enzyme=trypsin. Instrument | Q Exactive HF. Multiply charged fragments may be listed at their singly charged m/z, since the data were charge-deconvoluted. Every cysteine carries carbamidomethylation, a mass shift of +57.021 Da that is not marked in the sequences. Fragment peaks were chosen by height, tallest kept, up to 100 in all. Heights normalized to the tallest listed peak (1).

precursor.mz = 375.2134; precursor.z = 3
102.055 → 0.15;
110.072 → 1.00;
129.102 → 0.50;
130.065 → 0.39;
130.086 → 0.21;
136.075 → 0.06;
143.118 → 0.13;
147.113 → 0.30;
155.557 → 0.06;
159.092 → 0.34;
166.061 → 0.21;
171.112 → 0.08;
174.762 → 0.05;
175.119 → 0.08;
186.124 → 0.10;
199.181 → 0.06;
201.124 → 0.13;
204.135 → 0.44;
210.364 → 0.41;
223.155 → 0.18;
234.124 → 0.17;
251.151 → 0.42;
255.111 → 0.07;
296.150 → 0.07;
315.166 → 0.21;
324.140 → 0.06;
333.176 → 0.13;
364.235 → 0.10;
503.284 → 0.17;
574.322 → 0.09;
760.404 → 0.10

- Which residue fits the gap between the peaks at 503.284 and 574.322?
  Spacing 71.038 -> alanine (A), residue mass 71.037.

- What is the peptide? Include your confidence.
  LLHWAGLEGK 90%; LHLWAGLEGK 5%
The order of two neighbouring residues is in doubt.

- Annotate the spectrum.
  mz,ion
102.055,E immonium
110.072,H immonium
129.102,y1-H2O
130.086,y1-NH3
143.118,int GL-CO
147.113,y1
159.092,W immonium
171.112,int GL
186.124,y2-H2O
199.181,a2
204.135,y2
223.155,int LH-CO
251.151,int LH
315.166,y3-H2O
333.176,y3
364.235,b3
503.284,y5
574.322,y6
760.404,y7

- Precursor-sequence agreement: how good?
  From the calculated m/z, 375.2135, an error of -0.2 ppm follows.